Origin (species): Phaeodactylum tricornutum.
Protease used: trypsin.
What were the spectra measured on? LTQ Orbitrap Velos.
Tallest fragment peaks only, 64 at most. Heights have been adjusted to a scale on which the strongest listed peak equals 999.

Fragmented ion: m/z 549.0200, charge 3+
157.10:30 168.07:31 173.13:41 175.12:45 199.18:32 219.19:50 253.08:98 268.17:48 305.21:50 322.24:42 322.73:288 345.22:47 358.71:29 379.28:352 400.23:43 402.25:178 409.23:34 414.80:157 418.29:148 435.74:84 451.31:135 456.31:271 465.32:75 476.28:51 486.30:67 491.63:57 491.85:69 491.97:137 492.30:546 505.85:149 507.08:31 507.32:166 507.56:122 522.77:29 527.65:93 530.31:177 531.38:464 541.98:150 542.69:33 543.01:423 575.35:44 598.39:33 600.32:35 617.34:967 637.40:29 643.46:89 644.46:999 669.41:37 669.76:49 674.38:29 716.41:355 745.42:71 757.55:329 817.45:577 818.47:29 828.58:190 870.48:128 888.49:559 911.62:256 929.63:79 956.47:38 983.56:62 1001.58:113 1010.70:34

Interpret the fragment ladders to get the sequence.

For precursor m/z 549.0200 and charge 3+: neutral mass 1644.038 Da.

Take water plus a proton (19.018) as the start and read the y series from the C-terminus:
y1 175.12: +156.10 = R
y3 345.22: +170.10 = maybe A + V, or G + L/I; order not shown
y4 402.25: +57.03 = G
y5 530.31: +128.06 = Q
y6 617.34: +87.03 = S
y7 716.41: +99.07 = V
y8 817.45: +101.04 = T
y9 888.49: +71.04 = A
y10 1001.58: +113.09 = L/I
The gap from the last y ion to the whole peptide (MH+) is 643.47, which corresponds to an unread stretch

b series, read from the N-terminus, beginning at a proton (1.007):
b1 418.29: +417.28 = L/I with the terminal +304.21
b2 531.38: +113.09 = L/I
b3 644.46: +113.08 = L/I
b4 757.55: +113.09 = L/I
b5 828.58: +71.03 = A
b6 929.63: +101.05 = T

The steps fix (itraq8)-LLLLATVSQG[gap 170.10]R, where a mass stands for residues that they leave open. L is written for L/I.

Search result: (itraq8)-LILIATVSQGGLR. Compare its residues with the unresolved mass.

170.10 Da is GL, whose residues add up to 170.106.
Calculated mass 1644.024 Da; observed 1644.038 Da.

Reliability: fairly high
Assigned peaks:
175.12	y1
345.22	y3
358.71	y7^2+
400.23	y8-H2O^2+
402.25	y4
409.23	y8^2+
418.29	b1
435.74	y9-H2O^2+
530.31	y5
531.38	b2
543.01	prec-H2O^3+
600.32	y6-NH3
617.34	y6
644.46	b3
716.41	y7
757.55	b4
817.45	y8
828.58	b5
870.48	y9-H2O
888.49	y9
911.62	b6-H2O
929.63	b6
983.56	y10-H2O
1001.58	y10
1010.70	b7-H2O